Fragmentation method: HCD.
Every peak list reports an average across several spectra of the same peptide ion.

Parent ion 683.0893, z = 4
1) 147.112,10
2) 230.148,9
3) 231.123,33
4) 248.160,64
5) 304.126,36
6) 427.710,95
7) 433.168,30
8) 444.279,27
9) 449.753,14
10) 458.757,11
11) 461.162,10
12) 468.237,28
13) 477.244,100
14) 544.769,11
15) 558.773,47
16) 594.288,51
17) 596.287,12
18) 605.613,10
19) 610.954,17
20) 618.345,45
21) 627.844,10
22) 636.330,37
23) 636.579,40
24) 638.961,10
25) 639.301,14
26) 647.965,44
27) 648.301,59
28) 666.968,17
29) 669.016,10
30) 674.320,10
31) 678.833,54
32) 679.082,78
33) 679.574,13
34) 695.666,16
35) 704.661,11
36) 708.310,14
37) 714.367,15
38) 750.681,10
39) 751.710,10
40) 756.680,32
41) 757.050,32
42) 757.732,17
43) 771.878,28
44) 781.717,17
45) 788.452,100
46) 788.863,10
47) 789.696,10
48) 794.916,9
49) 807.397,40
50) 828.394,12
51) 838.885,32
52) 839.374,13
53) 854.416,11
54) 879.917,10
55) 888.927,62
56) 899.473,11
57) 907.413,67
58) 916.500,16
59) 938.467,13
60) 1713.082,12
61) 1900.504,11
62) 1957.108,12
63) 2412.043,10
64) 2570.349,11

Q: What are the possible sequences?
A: AD[Dehydrated]YEKHKVYAC[Carbamidomethyl]EVTHQGLSSPVTK
Confidence: fairly confident
Other possibilities: ADYE[Dehydrated]KHKVYAC[Carbamidomethyl]EVTHQGLSSPVTK (doubtful)

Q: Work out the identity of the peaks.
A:
y8: 788.45
b8++: 477.24
b7++: 427.71
p-NH3++++ iso1: 679.08
b15++: 907.41
y2: 248.16
y16++: 888.93
b16+++ iso1: 648.30
p-NH3++++: 678.83
b10++: 594.29
b9++: 558.77
y6: 618.35
b16+++: 647.97
y15++: 807.40
a3: 304.13
b14++: 838.89
y20+++: 757.05
a4: 433.17
y14++: 771.88
b8-H2O++: 468.24
y4: 444.28
b17+++: 666.97
y9: 916.50
y19+++: 714.37
y9-H2O++: 449.75
b6-H2O: 708.31
y17++: 938.47
b14++ iso1: 839.37
y9++: 458.76
b18+++: 704.66
b7: 854.42
y9-NH3: 899.47
b4: 461.16
b11++: 674.32
y16-H2O++: 879.92
y1: 147.11
y2-H2O: 230.15